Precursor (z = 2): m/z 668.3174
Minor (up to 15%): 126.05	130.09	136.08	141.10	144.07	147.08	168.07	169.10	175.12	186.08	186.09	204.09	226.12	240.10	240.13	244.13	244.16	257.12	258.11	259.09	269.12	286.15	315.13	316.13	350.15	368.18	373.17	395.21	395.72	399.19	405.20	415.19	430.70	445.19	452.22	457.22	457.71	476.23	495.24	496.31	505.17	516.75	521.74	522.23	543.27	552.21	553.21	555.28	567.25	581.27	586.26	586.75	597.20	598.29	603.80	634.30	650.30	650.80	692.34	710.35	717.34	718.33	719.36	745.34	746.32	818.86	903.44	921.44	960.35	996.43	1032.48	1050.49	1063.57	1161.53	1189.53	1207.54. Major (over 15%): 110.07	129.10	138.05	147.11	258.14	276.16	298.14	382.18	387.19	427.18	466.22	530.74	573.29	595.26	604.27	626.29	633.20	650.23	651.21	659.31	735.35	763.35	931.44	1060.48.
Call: EREPNHPAEEK - high
PTMs: none
Molecular formula: C55H86N18O21
Monoisotopic mass: 1334.6215 Da
Backbone bonds with an ion: 9 of 10
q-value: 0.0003
Source protein: Oxygen-regulated protein 1 (RP1, Q8MJ05)
Residues: 1817-1827
Fragment assignments:
147.11 → y1
276.16 → y2
405.20 → y3
476.23 → y4
573.29 → y5
710.35 → y6
921.44 → y8
1050.49 → y9
603.80 → y10^2+
286.15 → b2
415.19 → b3
626.29 → b5
763.35 → b6
382.18 → b6^2+
430.70 → b7^2+
931.44 → b8
466.22 → b8^2+
1060.48 → b9
530.74 → b9^2+
1189.53 → b10
595.26 → b10^2+
129.10 → y1-H2O
130.09 → y1-NH3
258.14 → y2-H2O
387.19 → y3-H2O
555.28 → y5-H2O
692.34 → y6-H2O
452.22 → y8-H2O^2+
1032.48 → y9-H2O
516.75 → y9-H2O^2+
269.12 → b2-NH3
745.34 → b6-H2O
746.32 → b6-NH3
373.17 → b6-H2O^2+
457.22 → b8-H2O^2+
457.71 → b8-NH3^2+
521.74 → b9-H2O^2+
522.23 → b9-NH3^2+
586.26 → b10-H2O^2+
586.75 → b10-NH3^2+
598.29 → a5
735.35 → a6
903.44 → a8
1161.53 → a10
659.31 → prec-H2O^2+
141.10 → int(PA-CO)
169.10 → int(PA)
259.09 → int(EE)
298.14 → int(PAE)
427.18 → int(PAEE)
110.07 → imm. H

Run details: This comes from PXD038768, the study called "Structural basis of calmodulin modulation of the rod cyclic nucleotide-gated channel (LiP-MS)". Material from Bos taurus was analysed. Sample conditions: material: rod outer segment membranes. The peptides come from proteins digested with trypsin. Fragment spectra were generated by HCD and measured on Orbitrap Exploris 480.